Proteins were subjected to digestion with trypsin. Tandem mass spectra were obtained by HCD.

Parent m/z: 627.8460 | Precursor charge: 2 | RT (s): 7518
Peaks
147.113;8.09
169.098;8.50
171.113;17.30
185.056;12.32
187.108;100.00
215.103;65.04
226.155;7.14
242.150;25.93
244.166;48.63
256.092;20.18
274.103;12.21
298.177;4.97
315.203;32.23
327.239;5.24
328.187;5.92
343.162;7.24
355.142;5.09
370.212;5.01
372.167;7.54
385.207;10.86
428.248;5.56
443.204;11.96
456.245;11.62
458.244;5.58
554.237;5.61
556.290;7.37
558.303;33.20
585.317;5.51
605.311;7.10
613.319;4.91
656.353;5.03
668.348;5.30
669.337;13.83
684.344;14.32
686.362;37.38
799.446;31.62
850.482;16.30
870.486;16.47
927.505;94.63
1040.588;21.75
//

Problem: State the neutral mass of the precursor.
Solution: First m/z − 1.00728, then × 2: 1253.677 Da.

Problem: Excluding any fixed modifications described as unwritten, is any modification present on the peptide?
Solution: Nope.

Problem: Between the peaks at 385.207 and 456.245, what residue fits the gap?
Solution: The gap is 71.038, which matches alanine (A), residue mass 71.037.

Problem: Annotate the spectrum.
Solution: y1 147.113; int. AP 169.098; int. IG 171.113; a2 187.108; b2 215.103; y2-H2O 226.155; int. IQ 242.150; y2 244.166; y3-NH3 298.177; y3 315.203; b3 328.187; int. GAIQ 370.212; int. QGW 372.167; b4 385.207; a5 428.248; int. QGWA 443.204; b5 456.245; y5 558.303; y6-NH3 669.337; y6 686.362; y7 799.446; y8 870.486; y9 927.505; y10 1040.588

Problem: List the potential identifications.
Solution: DVIGAIQGWAPK, 99%

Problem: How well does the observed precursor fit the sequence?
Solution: Since the calculated m/z is 627.8457, the error works out to +0.5 ppm.

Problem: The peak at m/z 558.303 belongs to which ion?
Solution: The ion y5 gives the peak at m/z 558.303; it corresponds to the last 5 residues (GWAPK), charge 1+.

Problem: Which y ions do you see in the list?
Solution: y1, y2, y3, y5, y6, y7, y8, y9 and y10.